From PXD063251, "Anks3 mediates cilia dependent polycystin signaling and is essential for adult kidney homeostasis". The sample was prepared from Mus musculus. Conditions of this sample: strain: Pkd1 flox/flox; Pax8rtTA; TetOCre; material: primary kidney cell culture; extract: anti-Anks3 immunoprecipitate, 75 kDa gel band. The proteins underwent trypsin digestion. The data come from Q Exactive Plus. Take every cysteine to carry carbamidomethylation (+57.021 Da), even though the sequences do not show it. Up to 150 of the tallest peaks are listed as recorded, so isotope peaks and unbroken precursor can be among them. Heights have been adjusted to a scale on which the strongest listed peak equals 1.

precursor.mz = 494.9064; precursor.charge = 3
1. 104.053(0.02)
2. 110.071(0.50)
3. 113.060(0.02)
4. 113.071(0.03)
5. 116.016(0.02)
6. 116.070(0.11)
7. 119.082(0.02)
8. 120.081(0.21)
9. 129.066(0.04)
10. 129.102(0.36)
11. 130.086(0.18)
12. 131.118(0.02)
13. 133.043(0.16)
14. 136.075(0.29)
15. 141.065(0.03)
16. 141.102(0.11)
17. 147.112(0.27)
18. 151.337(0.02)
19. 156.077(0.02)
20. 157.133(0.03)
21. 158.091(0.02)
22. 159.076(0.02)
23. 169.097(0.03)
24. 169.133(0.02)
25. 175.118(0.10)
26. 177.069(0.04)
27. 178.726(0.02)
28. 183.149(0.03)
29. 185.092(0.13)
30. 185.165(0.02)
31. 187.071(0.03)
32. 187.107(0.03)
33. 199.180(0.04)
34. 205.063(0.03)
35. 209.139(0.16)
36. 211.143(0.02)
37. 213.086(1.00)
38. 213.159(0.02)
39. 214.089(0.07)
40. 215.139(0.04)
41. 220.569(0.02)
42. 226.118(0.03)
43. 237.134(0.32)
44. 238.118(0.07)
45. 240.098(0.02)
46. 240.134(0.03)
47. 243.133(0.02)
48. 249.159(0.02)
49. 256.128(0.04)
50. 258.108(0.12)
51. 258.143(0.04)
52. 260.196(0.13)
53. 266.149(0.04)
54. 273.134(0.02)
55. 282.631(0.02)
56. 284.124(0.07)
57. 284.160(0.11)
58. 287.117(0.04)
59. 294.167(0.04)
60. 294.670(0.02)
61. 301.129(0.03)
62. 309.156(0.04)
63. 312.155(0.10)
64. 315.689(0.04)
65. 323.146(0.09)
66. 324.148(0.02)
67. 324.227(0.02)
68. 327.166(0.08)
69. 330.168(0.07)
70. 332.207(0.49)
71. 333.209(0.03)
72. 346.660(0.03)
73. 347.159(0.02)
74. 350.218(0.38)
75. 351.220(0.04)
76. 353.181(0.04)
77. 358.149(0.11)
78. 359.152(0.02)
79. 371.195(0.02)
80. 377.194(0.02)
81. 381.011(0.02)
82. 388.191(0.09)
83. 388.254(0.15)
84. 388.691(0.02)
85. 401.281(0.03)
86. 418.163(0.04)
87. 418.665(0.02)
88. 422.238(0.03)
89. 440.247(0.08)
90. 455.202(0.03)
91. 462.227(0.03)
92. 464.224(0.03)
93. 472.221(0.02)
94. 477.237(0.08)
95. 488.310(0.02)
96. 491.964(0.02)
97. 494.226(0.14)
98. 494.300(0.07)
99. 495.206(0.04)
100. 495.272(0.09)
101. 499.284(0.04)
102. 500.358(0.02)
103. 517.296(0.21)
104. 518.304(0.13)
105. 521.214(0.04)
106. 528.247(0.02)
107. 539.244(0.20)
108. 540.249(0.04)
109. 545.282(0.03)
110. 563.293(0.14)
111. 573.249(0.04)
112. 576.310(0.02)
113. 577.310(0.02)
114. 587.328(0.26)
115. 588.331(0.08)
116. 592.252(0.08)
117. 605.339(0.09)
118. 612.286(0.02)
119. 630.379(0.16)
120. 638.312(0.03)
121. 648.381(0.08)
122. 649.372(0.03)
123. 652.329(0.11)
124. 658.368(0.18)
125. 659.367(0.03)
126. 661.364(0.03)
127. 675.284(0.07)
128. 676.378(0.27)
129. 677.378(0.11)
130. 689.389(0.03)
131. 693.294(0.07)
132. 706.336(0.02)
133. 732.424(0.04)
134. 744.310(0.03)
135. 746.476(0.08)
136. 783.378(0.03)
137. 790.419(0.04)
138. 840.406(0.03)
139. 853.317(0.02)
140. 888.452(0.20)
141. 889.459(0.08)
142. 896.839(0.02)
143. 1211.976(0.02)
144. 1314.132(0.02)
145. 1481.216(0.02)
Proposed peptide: GYHYATCLEGALK, probability 0.99
Modified residues: only the fixed ones
Precursor mass error: +0.0 ppm
Cleavages seen: 9 of 12
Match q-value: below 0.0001
Protein: Glutamine--fructose-6-phosphate aminotransferase [isomerizing] 1 (Gfpt1, P47856)
Location: 562-574
Taxon: Mus musculus
Measured neutral mass: 1481.697 Da
Fragment assignments:
110.07,imm(H)
129.10,y1-H2O
130.09,y1-NH3
133.04,imm(C(cam))
136.08,imm(Y)
147.11,y1
240.10,internal-EGA-H2O
258.11,internal-EGA
260.20,y2
315.69,y6(2+)
358.15,b3
359.15,b3 isotope
388.25,y4
418.16,b7-H2O(2+)
418.67,b7-H2O(2+) isotope
499.28,y5-H2O
517.30,y5
518.30,y5 isotope
521.21,b4
563.29,y10(2+)
592.25,b5
630.38,y6
675.28,b6-H2O
693.29,b6
790.42,y7
853.32,b7